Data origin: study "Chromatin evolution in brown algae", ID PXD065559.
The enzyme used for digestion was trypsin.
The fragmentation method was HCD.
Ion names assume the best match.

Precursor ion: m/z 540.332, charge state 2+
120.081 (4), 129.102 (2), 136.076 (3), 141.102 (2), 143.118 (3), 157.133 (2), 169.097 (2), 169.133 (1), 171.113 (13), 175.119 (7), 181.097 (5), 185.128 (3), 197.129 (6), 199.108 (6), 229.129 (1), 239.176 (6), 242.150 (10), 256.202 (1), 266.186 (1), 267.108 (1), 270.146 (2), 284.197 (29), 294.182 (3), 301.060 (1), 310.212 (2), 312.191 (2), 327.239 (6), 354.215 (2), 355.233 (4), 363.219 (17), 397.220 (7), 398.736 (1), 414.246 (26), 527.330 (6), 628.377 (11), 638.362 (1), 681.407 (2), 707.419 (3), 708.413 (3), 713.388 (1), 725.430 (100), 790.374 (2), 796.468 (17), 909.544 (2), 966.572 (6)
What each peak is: 175.119 y1 +R | 414.246 y4 +PAA | 527.330 y5 +I | 628.377 y6 +T | 725.430 y7 +P | 363.219 y7^2 | 796.468 y8 +A | 398.736 y8^2 | 909.544 y9 +L | 966.572 y10 +G | 171.113 b2 +LG | 284.197 b3 +L | 355.233 b4 +A | 229.129 y2-NH3 | 397.220 y4-NH3 | 707.419 y7-H2O | 354.215 y7-H2O^2 | 266.186 b3-H2O | 143.118 a2 | 256.202 a3 | 327.239 a4 | 141.102 internal AP-CO | 157.133 internal LA-CO | 169.097 internal AP | 181.097 internal PT-H2O | 185.128 internal LA | 199.108 internal PT | 242.150 internal GLA | 270.146 internal APT | 294.182 internal PTI-H2O | 312.191 internal PTI
Shortlist:
  LGLAPTIPAAR [99%]
Mods: none
Calculated mass: 1078.6499 Da
Share of listed intensity explained: 89%
Bonds covered: 8 of 10
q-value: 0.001
Measured neutral mass: 1078.649 Da